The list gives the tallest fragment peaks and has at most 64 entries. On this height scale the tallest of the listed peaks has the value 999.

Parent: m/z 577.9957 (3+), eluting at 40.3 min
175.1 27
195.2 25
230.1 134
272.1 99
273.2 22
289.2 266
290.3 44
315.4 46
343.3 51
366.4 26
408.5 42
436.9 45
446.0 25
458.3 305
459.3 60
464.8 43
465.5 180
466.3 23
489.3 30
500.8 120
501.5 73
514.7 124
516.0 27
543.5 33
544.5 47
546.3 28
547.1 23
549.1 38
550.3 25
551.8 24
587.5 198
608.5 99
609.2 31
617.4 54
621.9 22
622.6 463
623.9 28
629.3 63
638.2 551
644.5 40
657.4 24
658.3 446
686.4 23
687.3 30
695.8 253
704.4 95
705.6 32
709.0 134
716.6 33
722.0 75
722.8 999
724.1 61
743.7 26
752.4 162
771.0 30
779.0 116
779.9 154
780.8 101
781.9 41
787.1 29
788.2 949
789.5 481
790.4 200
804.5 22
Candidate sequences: {"[TMT6plex]-IDK[TMT6plex]GGVSGAAENR": "near certain, 99%"}
Molecular formula: C67[13C]8H128N20[15N]2O24
Calculated mass: 1730.9681 Da
Precursor error: -1.6 ppm
Backbone bonds with an ion: 9 of 12
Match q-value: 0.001
From protein: Cytochrome b-c1 complex subunit Rieske, mitochondrial (PECAL_2P21260, A0A8J2SC64)
Order not shown by the fragments: K3-G5, G8-A9
Fragment matches:
175.1 27 y1
195.2 25 n/a
230.1 134 n/a
272.1 99 y2-NH3
273.2 22 n/a
289.2 266 y2
290.3 44 n/a
315.4 46 n/a
343.3 51 b1
366.4 26 n/a
408.5 42 n/a
436.9 45 n/a
446.0 25 n/a
458.3 305 b2
459.3 60 n/a
464.8 43 n/a
465.5 180 b5²⁺
466.3 23 n/a
489.3 30 y4
500.8 120 n/a
501.5 73 n/a
514.7 124 b6²⁺
516.0 27 n/a
543.5 33 n/a
544.5 47 n/a
546.3 28 n/a
547.1 23 n/a
549.1 38 n/a
550.3 25 n/a
551.8 24 n/a
587.5 198 n/a
608.5 99 n/a
609.2 31 n/a
617.4 54 y6
621.9 22 n/a
622.6 463 b9²⁺
623.9 28 n/a
629.3 63 n/a
638.2 551 y11²⁺
644.5 40 n/a
657.4 24 n/a
658.3 446 b10²⁺
686.4 23 n/a
687.3 30 n/a
695.8 253 y12²⁺
704.4 95 y7
705.6 32 n/a
709.0 134 n/a
716.6 33 n/a
722.0 75 n/a
722.8 999 b11²⁺
724.1 61 n/a
743.7 26 n/a
752.4 162 n/a
771.0 30 n/a
779.0 116 n/a
779.9 154 b12²⁺
780.8 101 n/a
781.9 41 n/a
787.1 29 n/a
788.2 949 n/a
789.5 481 n/a
790.4 200 n/a
804.5 22 n/a

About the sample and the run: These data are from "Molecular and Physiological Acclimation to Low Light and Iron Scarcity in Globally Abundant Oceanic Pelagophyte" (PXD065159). Organism(s): Pelagomonas calceolata. Sample conditions: strain: CCMP1756; material: cells; medium: Aquil synthetic seawater; mixed conditions: iron replete, deplete and resupply at high and low light, day and night, plus pooled reference; fraction: 10. Digestion enzyme: trypsin. Spectra were recorded on LTQ Orbitrap Velos using CID fragmentation. The fragment scans are low resolution (about ±0.5 m/z).